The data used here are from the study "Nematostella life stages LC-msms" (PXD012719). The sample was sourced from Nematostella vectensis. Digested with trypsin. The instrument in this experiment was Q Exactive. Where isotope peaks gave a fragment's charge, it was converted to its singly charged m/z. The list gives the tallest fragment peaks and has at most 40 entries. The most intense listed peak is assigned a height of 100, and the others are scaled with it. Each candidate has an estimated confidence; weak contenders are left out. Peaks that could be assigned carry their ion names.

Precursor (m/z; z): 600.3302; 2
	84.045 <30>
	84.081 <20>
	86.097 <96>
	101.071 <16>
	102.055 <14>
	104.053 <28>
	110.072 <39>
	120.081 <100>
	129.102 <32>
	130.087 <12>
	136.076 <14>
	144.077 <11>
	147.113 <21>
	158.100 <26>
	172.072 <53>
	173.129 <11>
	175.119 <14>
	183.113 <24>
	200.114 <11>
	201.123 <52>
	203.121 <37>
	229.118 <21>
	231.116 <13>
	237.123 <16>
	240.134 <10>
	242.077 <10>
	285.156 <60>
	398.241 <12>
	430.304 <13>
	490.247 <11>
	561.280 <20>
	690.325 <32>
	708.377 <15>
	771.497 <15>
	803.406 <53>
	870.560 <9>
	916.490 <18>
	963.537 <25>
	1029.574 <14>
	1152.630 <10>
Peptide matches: none found
Precursor neutral mass: 1198.646 Da